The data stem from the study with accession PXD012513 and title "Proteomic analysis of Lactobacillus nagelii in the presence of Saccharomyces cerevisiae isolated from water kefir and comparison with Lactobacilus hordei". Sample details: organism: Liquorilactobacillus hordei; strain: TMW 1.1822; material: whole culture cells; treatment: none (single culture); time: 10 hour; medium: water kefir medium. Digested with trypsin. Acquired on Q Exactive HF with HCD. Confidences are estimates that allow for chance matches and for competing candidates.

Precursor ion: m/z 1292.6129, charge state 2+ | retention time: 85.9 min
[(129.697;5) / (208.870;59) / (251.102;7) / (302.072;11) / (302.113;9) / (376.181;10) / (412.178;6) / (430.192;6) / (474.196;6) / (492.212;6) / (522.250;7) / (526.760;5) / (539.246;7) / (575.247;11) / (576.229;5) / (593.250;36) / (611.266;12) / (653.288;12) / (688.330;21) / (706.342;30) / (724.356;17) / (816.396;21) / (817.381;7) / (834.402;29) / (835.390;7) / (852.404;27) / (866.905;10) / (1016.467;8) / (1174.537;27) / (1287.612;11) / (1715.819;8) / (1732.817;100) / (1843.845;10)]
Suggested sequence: TTGTSYIQPGYQLGTYSLNYNDK
Certainty: 0.90
Not ruled out: none
Mods: none; Elemental formula: C115H170N28O40; Calculated mass: 2583.2129 Da; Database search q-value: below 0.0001; Protein: ABC transporter ATP-binding protein (BSQ49_00855, A0A3S6QRM8); Location: 348-370; Taxon: Liquorilactobacillus hordei; Stretches of unproven order: T1-Y6, P9-Q12, G14-T15, Y16-L18, N21-K23
Assigned peaks: 251.102 int. SY | 376.181 y3 | 430.192 b5-H2O | 539.246 y4 | 593.250 b6-H2O | 611.266 b6 | 653.288 y5 | 706.342 b7-H2O | 724.356 b7 | 834.402 b8-H2O | 835.390 b8-NH3 | 852.404 b8 | 866.905 y15^2 | 1016.467 y8 | 1174.537 y10 | 1287.612 y11 | 1732.817 y15 | 1843.845 y16-NH3